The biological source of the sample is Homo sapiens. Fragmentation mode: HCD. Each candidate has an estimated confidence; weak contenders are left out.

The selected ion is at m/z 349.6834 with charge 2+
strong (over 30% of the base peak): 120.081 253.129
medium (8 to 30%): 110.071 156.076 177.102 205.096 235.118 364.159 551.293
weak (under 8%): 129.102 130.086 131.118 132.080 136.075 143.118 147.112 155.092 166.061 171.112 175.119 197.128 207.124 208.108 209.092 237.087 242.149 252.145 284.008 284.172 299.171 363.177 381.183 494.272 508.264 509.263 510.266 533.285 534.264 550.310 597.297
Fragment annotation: 110.071 is immonium H | 120.081 is immonium F | 143.118 is int GL-28 | 156.076 is y1 | 171.112 is int GL | 177.102 is a2 | 205.096 is b2 | 235.118 is y2-18 | 242.149 is int LQ | 253.129 is y2 | 299.171 is int GLQ | 363.177 is y3-18 | 364.159 is y3-17 | 381.183 is y3 | 494.272 is y4 | 534.264 is y5-17 | 551.293 is y5
Peptide call: FGLQPH (secure)
Modified residues: none; Molecular formula: C33H47N9O8; Monoisotopic mass: 697.3548 Da; Residues whose order the peaks leave open: none